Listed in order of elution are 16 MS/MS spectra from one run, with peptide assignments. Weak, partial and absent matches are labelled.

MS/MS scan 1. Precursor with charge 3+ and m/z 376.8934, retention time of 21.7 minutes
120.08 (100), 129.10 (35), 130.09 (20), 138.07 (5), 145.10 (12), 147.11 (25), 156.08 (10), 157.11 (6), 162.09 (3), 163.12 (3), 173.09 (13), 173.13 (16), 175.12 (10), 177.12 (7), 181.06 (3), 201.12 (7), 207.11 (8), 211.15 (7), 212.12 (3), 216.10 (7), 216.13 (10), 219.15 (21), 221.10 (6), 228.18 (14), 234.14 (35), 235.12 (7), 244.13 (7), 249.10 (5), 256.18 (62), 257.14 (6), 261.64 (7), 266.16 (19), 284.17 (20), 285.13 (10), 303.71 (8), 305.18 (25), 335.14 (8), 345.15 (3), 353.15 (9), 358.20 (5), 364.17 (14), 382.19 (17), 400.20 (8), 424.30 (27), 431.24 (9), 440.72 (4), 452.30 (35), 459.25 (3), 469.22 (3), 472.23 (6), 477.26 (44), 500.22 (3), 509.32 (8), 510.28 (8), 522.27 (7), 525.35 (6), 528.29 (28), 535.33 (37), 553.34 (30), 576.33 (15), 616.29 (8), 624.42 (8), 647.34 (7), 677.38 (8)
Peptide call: RVPVTVTAASK
Confidence in the match: firm
Fragment annotation: y1 = 147.11; y2 = 234.14; y3 = 305.18; y5 = 477.26; y6 = 576.33; y7 = 677.38; b2 = 256.18; b3^2 = 177.12; b4 = 452.30; b5 = 553.34; y1-18 = 129.10; y1-17 = 130.09; y2-18 = 216.13; y4-18 = 358.20; y5-18 = 459.25; b2-17^2 = 120.08; b5-18 = 535.33; a2 = 228.18; a4 = 424.30; a5 = 525.35; internal TA-28 = 145.10; internal TA = 173.09; internal VT-28 = 173.13; internal VT = 201.12; internal TAA = 244.13

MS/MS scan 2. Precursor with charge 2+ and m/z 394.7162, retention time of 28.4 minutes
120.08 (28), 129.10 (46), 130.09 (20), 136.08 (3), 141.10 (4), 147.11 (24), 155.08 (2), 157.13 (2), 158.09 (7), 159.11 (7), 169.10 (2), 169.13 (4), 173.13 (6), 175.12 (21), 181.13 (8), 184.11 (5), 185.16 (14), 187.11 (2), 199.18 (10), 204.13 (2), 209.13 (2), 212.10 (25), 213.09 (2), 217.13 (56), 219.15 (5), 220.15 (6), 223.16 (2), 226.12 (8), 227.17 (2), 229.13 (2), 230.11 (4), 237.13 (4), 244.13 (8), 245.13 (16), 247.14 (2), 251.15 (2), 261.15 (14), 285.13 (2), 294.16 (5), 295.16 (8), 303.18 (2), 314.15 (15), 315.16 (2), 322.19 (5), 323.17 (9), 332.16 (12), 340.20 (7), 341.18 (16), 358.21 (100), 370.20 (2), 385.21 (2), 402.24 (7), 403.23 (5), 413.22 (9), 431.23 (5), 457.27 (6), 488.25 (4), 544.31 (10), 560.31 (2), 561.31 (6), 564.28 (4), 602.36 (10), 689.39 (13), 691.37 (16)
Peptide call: PFSVPNK
Confidence in the match: firm
Fragment annotation: y1 = 147.11; y2 = 261.15; y3 = 358.21; y4 = 457.27; y6 = 691.37; b2 = 245.13; b3 = 332.16; y1-18 = 129.10; y1-17 = 130.09; y2-17 = 244.13; y3-18 = 340.20; y3-17 = 341.18; b3-18 = 314.15; b4-18 = 413.22; a2 = 217.13; internal SV-28 = 159.11; internal SV-18 = 169.10; internal PN-28 = 184.11; internal SV = 187.11; internal PN = 212.10; Imm-F = 120.08

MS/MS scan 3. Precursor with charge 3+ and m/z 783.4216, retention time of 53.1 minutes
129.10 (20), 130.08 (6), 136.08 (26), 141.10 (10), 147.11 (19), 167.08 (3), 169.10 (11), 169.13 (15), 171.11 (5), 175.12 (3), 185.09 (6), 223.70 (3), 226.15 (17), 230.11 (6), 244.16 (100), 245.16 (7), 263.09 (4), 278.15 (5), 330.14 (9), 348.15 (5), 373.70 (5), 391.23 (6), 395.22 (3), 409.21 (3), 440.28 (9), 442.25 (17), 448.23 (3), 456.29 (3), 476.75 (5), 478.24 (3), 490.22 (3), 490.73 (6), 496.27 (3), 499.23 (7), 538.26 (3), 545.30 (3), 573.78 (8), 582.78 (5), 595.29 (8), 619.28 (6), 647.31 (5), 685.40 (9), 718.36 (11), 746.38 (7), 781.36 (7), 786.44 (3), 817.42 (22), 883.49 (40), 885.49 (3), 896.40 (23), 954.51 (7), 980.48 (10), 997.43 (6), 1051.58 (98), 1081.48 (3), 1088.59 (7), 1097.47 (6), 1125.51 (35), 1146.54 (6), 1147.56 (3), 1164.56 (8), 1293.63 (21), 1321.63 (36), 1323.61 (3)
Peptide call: APANHQVVYTTLPAPTTQAPLR picked at isotope +2
Confidence in the match: firm
Fragment annotation: y1 = 175.12; y4 = 456.29; y6 = 685.40; y7 = 786.44; y8 = 883.49; y8^2 = 442.25; y10 = 1051.58; b2 = 169.10; b6 = 619.28; b7 = 718.36; b8 = 817.42; b8^2 = 409.21; b9 = 980.48; b11-18 = 1164.56; b11-18^2 = 582.78; a2 = 141.10; Imm-Y = 136.08

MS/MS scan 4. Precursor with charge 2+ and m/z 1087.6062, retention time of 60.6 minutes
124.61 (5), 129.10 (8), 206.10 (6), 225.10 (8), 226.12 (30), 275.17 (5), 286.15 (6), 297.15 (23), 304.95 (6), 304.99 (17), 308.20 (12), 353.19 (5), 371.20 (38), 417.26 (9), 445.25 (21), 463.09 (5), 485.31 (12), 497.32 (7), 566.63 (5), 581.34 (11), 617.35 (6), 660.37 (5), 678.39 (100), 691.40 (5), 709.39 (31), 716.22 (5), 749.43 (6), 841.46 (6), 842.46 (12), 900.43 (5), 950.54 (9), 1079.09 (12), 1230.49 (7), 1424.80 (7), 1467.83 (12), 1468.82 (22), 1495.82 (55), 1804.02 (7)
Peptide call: QLVRPDQLPIYTAPPLHSK picked at isotope +1
Confidence in the match: good
Fragment annotation: y3 = 371.20; y5 = 581.34; y6 = 678.39; y7 = 749.43; b4 = 497.32; b6 = 709.39; b8 = 950.54; b12 = 1424.80; b13 = 1495.82; y1-18 = 129.10; y3-18 = 353.19; y6-18 = 660.37; b6-18 = 691.40; a13 = 1467.83; internal HS = 225.10; internal PPL = 308.20; internal PPLH = 445.25; a13+i = 1468.82

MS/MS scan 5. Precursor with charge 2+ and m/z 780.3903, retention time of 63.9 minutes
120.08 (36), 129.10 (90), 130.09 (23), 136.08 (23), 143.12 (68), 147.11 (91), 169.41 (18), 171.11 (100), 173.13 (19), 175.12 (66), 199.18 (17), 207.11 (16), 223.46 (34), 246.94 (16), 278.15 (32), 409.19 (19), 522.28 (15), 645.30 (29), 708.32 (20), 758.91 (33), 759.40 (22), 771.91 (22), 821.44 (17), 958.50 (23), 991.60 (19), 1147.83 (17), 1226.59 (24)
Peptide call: GLVPSM[Oxidation]HLADIMMK picked at isotope +1
Confidence in the match: firm
Fragment annotation: y1 = 147.11; y2 = 278.15; y3 = 409.19; y4 = 522.28; y11^2 = 645.30; b2 = 171.11; y1-18 = 129.10; y1-17 = 130.09; a2 = 143.12

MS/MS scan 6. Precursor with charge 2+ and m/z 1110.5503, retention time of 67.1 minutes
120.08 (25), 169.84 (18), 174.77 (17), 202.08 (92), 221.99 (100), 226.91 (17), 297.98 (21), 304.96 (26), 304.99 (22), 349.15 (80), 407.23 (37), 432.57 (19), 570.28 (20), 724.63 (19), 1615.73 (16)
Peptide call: SNFIAAVSVQATGTQSSYPYK picked at isotope +1
Confidence in the match: tentative
Fragment annotation: y3 = 407.23; y4 = 570.28; b2 = 202.08; b3 = 349.15; Imm-F = 120.08

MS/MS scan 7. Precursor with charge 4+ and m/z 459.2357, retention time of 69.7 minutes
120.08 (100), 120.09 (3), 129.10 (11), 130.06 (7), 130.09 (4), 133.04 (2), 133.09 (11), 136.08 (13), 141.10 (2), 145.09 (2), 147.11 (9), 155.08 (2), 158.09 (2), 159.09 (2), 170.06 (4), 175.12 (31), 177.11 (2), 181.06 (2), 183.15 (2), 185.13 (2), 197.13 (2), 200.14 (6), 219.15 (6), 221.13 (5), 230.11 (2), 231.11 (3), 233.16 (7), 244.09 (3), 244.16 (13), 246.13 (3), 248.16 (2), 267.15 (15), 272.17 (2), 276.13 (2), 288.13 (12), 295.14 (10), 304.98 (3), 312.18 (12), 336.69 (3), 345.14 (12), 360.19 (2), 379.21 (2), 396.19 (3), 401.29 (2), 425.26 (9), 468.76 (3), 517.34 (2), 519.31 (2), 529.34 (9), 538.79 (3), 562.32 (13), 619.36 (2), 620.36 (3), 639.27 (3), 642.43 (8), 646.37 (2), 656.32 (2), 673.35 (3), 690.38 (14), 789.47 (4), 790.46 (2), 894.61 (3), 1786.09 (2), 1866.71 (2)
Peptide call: FFTQDVGTFVQHIHR picked at isotope +2
Confidence in the match: firm
Fragment annotation: y1 = 175.12; y2 = 312.18; y3 = 425.26; y4 = 562.32; y5 = 690.38; y7^2 = 468.76; b2 = 295.14; b3 = 396.19; b5 = 639.27; y1-17 = 158.09; y5-17 = 673.35; y9-18^2 = 538.79; a2 = 267.15; internal TQ = 230.11; internal QD = 244.09; internal TQD = 345.14; internal QHI = 379.21; Imm-F = 120.08

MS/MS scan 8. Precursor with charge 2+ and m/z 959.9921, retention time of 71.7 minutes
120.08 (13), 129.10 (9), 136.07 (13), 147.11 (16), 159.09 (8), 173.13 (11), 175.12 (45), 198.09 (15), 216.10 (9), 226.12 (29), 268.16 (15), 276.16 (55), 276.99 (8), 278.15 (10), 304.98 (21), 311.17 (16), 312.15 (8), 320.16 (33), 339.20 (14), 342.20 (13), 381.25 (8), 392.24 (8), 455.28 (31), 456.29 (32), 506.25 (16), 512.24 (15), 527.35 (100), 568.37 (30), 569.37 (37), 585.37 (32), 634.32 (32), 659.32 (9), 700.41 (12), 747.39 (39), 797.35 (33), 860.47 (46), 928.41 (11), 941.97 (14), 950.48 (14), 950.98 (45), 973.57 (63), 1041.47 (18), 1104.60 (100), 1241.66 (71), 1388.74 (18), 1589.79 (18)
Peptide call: QSISNFHMLLLQTETR picked at isotope +1
Confidence in the match: firm
Fragment annotation: y1 = 175.12; y2 = 276.16; y4 = 506.25; y5 = 634.32; y6 = 747.39; y7 = 860.47; y8 = 973.57; y9 = 1104.60; y10 = 1241.66; y11 = 1388.74; y13 = 1589.79; b2 = 216.10; b2-18 = 198.09; b3-18 = 311.17; b3-17 = 312.15; b5-18 = 512.24; b7-17 = 797.35; b9-17 = 1041.47; p-18^2 = 950.48; p-17^2 = 950.98; Imm-F = 120.08

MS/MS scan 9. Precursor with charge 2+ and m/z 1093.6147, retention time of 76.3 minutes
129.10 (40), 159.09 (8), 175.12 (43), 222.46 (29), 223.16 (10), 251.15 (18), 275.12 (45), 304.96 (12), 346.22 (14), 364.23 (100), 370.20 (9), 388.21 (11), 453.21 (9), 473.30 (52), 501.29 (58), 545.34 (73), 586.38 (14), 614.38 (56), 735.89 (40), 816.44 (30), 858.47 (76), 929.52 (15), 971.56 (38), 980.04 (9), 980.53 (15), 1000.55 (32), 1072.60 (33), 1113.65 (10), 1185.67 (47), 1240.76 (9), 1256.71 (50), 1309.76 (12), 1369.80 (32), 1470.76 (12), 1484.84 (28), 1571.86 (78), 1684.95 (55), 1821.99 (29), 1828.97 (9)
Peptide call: LLHHLSDLALTLPTDAVSIR picked at isotope +1
Confidence in the match: firm
Fragment annotation: y1 = 175.12; y5 = 545.34; y8 = 858.47; y9 = 971.56; y10 = 1072.60; y11 = 1185.67; y12 = 1256.71; y13 = 1369.80; y14 = 1484.84; y15 = 1571.86; y16 = 1684.95; y17 = 1821.99; y18^2 = 980.04; b3 = 364.23; b4 = 501.29; b5 = 614.38; b7 = 816.44; b8 = 929.52; b9 = 1000.55; b10 = 1113.65; b3-18 = 346.22; b12-18 = 1309.76; a4 = 473.30; a5 = 586.38; internal LH-28 = 223.16; internal LH = 251.15; internal HH = 275.12; internal LHH = 388.21

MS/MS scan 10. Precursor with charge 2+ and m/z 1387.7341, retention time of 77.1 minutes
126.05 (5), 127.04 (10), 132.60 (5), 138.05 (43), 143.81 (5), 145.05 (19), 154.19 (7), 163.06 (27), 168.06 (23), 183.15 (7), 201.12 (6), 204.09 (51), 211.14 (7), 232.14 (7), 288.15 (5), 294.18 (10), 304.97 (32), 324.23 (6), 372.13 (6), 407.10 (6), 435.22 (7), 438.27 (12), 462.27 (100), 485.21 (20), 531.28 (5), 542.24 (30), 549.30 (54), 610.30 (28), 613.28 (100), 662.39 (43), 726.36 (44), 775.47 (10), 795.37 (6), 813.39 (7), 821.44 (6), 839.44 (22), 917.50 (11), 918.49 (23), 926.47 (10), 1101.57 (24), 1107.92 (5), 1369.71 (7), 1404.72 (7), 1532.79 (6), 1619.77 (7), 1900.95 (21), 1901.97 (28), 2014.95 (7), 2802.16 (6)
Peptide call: SLSFPILNPALSQ[Deamidated]SSQPSPPLPGSHGR picked at isotope +2
Confidence in the match: tentative
Could also be: SLSFPILNPALSQSSQ[Deamidated]PSPPLPGSHGR picked at isotope +2 (speculative)
Fragment annotation, taking the likeliest candidate: y2 = 232.14; y6 = 610.30; y9 = 917.50; y11 = 1101.57; y16 = 1619.77; y19 = 1900.95; y20 = 2014.95; b2 = 201.12; b3 = 288.15; b4 = 435.22; b13 = 1369.71; y9+i = 918.49; y19+i = 1901.97

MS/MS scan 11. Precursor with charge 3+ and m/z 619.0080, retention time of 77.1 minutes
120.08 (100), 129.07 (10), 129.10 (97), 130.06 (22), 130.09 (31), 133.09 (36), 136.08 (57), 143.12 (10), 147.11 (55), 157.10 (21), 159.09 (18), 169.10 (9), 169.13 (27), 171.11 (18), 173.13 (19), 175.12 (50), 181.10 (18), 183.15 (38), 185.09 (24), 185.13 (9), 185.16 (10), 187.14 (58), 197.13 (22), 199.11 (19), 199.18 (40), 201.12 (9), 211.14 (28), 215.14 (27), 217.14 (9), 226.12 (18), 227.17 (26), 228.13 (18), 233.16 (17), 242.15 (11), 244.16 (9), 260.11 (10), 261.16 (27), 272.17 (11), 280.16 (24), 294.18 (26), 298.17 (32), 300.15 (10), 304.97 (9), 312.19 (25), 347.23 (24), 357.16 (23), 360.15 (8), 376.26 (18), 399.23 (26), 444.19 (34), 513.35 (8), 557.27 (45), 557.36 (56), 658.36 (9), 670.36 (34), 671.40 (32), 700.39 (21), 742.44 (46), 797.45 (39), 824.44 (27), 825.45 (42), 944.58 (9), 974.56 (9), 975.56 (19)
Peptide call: SPMQIIINNTANPLTVK picked at isotope +1
Confidence in the match: firm
Fragment annotation: y1 = 147.11; y3 = 347.23; y5 = 557.36; y7 = 742.44; b2 = 185.09; b4 = 444.19; b5 = 557.27; b6 = 670.36; y1-18 = 129.10; y1-17 = 130.09; a2 = 157.10; internal PLT-18 = 294.18; internal PLT = 312.19; internal PMQ = 357.16

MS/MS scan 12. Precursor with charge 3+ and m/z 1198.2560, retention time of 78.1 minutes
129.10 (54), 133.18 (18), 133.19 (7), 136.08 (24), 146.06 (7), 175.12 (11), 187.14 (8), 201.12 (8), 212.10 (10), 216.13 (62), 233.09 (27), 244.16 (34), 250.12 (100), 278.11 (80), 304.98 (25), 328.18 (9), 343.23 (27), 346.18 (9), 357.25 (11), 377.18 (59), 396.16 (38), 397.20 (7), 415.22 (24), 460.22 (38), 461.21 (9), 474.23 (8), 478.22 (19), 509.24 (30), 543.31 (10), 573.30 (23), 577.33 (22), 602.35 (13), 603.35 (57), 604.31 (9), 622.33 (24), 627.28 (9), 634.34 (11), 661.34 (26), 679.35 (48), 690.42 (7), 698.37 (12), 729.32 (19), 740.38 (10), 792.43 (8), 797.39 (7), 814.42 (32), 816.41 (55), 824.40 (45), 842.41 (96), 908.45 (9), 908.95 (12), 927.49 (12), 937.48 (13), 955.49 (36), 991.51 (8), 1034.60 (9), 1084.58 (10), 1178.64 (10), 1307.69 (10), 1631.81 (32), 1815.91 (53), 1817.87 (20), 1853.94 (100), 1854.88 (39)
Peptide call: NYVTIMQNNPLTSGLEPSPPQC[Carbamidomethyl]DYIRPSLTGK picked at isotope +2
Confidence in the match: tentative
Fragment annotation: y6 = 602.35; y9 = 1034.60; y14 = 1631.81; y14^2 = 816.41; y16 = 1815.91; y16^2 = 908.45; b2 = 278.11; b3 = 377.18; b4 = 478.22; y1-18 = 129.10; y4-17^2 = 201.12; b4-18 = 460.22; b5-18 = 573.30; b17-18 = 1854.88; a2 = 250.12; internal TIM = 346.18; Imm-Y = 136.08; y16^2+i = 908.95

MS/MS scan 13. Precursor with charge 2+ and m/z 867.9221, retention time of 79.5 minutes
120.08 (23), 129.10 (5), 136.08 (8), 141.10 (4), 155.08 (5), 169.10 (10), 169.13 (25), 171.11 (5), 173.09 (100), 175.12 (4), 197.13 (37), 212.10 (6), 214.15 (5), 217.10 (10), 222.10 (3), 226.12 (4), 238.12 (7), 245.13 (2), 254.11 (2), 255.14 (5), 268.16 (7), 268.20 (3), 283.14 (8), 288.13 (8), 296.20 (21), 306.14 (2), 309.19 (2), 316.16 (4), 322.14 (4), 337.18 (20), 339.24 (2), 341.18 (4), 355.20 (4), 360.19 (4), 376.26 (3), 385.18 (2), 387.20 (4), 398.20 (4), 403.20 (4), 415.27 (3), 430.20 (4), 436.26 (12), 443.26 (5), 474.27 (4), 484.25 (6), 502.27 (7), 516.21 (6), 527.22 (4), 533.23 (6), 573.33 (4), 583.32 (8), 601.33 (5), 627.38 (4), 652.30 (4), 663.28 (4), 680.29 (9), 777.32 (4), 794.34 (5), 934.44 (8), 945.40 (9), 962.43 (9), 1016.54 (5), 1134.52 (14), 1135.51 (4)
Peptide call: FSAPVVPSSFNFGGPAPG
Confidence in the match: good
Fragment annotation: y2 = 173.09; y4 = 341.18; y5 = 398.20; y12 = 1134.52; b3 = 306.14; b4 = 403.20; b5 = 502.27; b6 = 601.33; y2-18 = 155.08; y3-18 = 226.12; b2-18 = 217.10; b3-18 = 288.13; b4-18 = 385.18; b5-18 = 484.25; b6-18 = 583.32; a5 = 474.27; a6 = 573.33; internal GGP = 212.10; internal APV = 268.16; internal GGPA = 283.14; internal PVV = 296.20; internal SSF = 322.14; internal SAPV = 355.20; internal PSSFN = 533.23; Imm-F = 120.08

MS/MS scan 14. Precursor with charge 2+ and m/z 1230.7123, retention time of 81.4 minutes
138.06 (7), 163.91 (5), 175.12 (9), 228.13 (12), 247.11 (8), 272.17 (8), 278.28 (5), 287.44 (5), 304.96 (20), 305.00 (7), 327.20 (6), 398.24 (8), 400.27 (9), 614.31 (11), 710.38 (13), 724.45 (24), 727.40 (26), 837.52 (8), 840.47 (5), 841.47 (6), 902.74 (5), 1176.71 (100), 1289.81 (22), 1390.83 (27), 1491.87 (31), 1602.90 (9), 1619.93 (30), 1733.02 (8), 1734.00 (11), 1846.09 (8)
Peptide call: LNVASELIQTTIPLELPQVKPR picked at isotope +1
Confidence in the match: firm
Fragment annotation: y1 = 175.12; y2 = 272.17; y3 = 400.27; y6 = 724.45; y7 = 837.52; y10 = 1176.71; y12 = 1390.83; y13 = 1491.87; y14 = 1619.93; y15 = 1733.02; y16 = 1846.09; b2 = 228.13; b3 = 327.20; b4 = 398.24; b6 = 614.31; b7 = 727.40; b8 = 840.47; y14-17 = 1602.90; b7-17 = 710.38; b8+i = 841.47

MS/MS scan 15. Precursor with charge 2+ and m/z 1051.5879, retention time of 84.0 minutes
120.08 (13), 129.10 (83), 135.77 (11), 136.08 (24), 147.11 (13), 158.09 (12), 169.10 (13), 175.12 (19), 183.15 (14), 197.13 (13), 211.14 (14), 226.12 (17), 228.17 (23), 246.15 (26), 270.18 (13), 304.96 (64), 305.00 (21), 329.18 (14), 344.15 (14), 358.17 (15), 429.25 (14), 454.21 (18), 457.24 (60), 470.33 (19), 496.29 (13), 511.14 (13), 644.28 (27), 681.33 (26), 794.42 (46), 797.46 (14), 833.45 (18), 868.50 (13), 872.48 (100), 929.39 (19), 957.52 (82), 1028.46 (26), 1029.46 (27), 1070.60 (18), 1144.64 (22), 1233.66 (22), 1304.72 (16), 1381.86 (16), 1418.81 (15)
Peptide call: VKLDDLLAYLPSSDTPLLK picked at isotope +1
Confidence in the match: good
Fragment annotation: y1 = 147.11; y4 = 470.33; y9 = 957.52; y10 = 1070.60; y11 = 1233.66; y12 = 1304.72; b2 = 228.17; b7 = 797.46; b8 = 868.50; b10 = 1144.64; y1-18 = 129.10; b2-17 = 211.14; Imm-Y = 136.08

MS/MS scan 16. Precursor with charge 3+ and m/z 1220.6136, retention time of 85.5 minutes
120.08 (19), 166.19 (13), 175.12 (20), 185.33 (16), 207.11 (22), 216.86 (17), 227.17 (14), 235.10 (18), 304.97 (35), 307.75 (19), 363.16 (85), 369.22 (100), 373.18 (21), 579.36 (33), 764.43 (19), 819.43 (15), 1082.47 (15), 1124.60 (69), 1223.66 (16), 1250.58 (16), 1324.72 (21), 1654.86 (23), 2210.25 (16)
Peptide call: SFQLPPASGSSEAISTAPFQAMQTVFNVNAPLPPR picked at isotope +2
Confidence in the match: good
Fragment annotation: y1 = 175.12; y3 = 369.22; y5 = 579.36; y7 = 764.43; y10 = 1124.60; y11 = 1223.66; y12 = 1324.72; y15 = 1654.86; b2 = 235.10; b3 = 363.16; y15-17^2 = 819.43; a2 = 207.11; internal PFQ = 373.18; Imm-F = 120.08

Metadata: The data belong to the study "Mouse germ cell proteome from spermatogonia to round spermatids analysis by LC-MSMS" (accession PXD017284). The sample derives from Mus musculus. Conditions of this sample: material: male germ cells; fraction: fraction 5. Digest: trypsin. MS instrument: Q Exactive HF | fragmentation: HCD.